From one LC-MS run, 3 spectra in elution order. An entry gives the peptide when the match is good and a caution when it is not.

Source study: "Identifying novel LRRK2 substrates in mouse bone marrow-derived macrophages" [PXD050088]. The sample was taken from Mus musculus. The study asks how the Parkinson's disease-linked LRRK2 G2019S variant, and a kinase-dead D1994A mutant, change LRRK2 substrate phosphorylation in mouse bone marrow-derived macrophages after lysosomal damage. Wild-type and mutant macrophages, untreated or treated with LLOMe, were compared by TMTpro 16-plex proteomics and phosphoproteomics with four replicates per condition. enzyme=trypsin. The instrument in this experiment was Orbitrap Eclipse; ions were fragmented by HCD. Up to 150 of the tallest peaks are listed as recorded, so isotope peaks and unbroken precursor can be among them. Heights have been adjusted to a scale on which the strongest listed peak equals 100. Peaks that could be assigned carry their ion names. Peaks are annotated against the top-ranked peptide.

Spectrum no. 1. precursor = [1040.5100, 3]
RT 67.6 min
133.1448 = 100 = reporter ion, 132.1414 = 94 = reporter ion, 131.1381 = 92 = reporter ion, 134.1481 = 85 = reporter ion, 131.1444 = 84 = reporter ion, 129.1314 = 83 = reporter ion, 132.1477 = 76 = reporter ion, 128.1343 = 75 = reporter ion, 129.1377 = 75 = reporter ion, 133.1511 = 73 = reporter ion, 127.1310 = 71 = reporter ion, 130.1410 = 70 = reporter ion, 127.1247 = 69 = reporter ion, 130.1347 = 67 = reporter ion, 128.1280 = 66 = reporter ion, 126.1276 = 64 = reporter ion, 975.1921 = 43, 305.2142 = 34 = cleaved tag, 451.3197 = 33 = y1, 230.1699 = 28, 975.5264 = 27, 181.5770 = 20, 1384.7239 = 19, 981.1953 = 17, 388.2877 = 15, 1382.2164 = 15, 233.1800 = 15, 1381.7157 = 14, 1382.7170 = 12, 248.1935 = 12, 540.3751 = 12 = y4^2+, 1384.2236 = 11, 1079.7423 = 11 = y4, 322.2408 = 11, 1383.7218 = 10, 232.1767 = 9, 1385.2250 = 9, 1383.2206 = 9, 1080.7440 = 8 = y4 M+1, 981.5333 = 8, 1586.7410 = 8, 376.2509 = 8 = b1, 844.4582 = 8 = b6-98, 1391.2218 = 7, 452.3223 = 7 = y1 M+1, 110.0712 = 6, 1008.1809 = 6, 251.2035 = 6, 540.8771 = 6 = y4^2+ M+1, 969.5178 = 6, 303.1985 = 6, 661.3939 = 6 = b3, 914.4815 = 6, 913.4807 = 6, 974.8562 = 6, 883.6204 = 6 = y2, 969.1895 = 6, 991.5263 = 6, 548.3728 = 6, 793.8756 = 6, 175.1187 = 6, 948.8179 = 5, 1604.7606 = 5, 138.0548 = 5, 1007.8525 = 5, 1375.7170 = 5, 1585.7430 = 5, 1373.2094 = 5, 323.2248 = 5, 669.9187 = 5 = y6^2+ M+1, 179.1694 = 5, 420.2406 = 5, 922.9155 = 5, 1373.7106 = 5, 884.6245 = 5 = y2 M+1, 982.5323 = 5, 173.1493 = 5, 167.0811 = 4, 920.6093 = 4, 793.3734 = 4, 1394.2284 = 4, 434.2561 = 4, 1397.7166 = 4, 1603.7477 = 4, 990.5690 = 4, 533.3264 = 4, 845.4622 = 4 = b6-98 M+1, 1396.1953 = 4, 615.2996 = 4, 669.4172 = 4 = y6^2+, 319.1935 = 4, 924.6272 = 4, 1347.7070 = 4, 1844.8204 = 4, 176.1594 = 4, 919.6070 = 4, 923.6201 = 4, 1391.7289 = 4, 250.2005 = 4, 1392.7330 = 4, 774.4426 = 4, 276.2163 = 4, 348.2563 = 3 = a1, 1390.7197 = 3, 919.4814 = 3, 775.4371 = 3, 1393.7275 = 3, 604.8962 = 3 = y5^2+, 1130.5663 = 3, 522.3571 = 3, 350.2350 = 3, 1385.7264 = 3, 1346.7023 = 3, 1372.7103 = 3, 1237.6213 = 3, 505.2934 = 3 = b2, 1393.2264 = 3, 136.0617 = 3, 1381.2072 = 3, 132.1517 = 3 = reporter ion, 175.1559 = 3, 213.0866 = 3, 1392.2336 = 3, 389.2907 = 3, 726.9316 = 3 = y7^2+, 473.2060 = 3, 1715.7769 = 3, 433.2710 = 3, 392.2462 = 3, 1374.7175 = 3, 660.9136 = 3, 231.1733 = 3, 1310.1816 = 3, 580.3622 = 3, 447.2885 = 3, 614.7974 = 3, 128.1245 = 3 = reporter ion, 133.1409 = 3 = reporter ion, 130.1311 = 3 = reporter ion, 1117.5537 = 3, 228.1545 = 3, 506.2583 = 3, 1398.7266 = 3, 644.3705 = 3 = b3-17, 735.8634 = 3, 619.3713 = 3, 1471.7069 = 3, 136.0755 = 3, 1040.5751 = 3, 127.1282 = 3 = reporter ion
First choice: [TMTpro]-AERGGS[Phospho]S[Phospho]GEELEDEEPVK[TMTpro]K[TMTpro] isolated at M+1 [99%]
Molecular formula: C107[13C]21H213N27[15N]6O51P2 | Bonds covered: 9 of 18

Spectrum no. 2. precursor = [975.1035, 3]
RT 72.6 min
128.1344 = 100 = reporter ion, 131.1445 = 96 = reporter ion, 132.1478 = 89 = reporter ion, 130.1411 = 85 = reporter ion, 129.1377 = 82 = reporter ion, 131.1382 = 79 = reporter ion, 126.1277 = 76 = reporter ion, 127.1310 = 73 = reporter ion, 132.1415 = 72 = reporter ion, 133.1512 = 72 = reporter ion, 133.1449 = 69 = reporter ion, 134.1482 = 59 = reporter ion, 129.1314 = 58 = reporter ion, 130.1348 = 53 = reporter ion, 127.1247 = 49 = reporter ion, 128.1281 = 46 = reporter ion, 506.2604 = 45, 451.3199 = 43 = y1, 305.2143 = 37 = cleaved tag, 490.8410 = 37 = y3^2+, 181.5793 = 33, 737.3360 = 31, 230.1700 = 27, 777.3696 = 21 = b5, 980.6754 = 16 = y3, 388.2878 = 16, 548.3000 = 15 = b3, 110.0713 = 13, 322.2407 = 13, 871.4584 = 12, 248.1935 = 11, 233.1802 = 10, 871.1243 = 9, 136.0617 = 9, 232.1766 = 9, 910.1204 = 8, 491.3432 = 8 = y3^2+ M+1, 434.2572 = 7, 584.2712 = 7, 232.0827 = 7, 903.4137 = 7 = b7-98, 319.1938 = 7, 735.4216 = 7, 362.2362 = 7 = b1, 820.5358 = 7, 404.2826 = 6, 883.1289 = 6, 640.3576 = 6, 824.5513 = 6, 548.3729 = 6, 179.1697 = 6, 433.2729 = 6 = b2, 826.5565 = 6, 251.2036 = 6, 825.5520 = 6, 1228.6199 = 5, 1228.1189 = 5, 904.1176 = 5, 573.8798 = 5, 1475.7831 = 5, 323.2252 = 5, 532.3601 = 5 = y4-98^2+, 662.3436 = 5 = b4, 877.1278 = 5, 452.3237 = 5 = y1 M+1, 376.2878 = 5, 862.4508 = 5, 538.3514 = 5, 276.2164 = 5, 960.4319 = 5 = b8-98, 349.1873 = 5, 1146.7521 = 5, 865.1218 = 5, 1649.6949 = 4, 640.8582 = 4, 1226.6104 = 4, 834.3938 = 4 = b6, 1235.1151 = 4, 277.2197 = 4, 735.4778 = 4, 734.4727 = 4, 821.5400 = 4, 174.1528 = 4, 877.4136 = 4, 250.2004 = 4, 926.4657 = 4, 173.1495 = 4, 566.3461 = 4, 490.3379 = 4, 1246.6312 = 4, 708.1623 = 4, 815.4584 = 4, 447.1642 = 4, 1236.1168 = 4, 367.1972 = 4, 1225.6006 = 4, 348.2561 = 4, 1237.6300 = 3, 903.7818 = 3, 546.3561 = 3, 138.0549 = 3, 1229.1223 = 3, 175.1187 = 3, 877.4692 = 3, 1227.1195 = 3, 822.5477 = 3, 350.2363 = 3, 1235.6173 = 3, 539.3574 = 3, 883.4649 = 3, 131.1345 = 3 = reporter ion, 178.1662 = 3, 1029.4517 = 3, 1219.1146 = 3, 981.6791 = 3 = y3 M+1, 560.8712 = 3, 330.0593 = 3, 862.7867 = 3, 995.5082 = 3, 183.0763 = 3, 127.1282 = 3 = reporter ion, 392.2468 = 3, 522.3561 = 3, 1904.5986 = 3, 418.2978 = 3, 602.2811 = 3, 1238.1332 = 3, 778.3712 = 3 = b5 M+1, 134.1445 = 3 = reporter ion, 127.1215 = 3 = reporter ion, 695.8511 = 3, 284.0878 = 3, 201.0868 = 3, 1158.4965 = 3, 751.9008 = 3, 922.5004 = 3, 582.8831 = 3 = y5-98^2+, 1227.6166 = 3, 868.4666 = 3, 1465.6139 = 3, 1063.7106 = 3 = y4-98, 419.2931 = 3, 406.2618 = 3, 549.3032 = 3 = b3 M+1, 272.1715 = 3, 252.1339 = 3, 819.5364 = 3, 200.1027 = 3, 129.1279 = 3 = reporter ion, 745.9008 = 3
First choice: [TMTpro]-GADNDGS[Phospho]GS[Phospho]ESGYTT[Phospho]PK[TMTpro]K[TMTpro] [30%] or [TMTpro]-GADNDGS[Phospho]GSES[Phospho]GYTT[Phospho]PK[TMTpro]K[TMTpro] [25%] or [TMTpro]-GADNDGS[Phospho]GSESGY[Phospho]TT[Phospho]PK[TMTpro]K[TMTpro] [15%] or [TMTpro]-GADNDGSGS[Phospho]ES[Phospho]GYTT[Phospho]PK[TMTpro]K[TMTpro] [10%]
Localization is not certain.

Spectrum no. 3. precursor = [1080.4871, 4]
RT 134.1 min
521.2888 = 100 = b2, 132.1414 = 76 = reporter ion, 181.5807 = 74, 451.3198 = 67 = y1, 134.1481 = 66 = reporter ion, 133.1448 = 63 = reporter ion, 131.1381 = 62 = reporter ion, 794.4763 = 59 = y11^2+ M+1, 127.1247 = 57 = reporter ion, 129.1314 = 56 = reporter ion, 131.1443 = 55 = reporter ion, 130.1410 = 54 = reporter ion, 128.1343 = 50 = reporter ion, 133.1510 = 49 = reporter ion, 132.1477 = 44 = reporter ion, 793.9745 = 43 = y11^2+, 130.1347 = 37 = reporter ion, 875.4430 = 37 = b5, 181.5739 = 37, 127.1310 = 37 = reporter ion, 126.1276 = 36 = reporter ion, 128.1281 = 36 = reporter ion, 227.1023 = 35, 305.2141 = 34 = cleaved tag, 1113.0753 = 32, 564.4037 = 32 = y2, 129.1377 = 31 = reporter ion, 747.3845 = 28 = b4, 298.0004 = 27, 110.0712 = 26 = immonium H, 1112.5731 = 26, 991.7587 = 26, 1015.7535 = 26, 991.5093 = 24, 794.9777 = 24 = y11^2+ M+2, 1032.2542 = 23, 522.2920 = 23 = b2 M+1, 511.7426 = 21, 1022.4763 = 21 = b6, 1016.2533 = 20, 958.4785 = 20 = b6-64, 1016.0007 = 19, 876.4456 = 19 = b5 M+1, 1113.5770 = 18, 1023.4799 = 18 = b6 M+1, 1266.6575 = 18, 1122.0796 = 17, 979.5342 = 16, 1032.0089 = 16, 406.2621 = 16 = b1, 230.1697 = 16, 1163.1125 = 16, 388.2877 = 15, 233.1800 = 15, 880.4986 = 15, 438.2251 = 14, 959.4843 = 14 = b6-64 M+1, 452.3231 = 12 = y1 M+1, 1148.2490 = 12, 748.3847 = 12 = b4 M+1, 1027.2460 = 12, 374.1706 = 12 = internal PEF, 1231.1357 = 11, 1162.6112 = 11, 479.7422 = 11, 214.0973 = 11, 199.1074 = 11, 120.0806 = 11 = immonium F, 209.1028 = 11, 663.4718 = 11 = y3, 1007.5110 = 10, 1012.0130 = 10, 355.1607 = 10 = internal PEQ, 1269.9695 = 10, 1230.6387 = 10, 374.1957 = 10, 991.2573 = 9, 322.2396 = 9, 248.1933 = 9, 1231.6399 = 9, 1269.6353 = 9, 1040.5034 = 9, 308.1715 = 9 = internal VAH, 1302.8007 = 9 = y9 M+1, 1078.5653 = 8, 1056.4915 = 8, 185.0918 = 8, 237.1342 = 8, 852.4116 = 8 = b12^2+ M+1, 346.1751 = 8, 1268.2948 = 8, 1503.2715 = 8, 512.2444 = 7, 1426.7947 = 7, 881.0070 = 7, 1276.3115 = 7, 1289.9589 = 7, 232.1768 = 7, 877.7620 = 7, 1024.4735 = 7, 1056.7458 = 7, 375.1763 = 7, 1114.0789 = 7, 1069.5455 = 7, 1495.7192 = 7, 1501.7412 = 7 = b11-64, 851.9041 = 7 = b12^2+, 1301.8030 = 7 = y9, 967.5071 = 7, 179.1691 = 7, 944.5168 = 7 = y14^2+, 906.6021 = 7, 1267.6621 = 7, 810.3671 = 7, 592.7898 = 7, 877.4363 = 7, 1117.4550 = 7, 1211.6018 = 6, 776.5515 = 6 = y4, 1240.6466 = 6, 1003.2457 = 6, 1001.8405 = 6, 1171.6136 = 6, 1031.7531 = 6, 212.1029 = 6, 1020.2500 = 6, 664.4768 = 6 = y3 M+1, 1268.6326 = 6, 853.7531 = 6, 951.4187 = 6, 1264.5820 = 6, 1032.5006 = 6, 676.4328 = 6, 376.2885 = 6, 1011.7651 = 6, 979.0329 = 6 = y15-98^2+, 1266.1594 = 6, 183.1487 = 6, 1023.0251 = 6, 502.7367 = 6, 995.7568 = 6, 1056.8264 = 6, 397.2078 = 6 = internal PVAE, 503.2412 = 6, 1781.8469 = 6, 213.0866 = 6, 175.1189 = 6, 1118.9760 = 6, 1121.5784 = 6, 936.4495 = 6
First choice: [TMTpro]-TDPEQM[Oxidation]PEFVAHVS[Phospho]S[Phospho]ES[Phospho]EGDERPVAEELVLK[TMTpro] [85%]
Molecular formula: C164[13C]14H285N40[15N]4O71P3S | Mass error: -3.1 ppm | Bonds covered: 13 of 30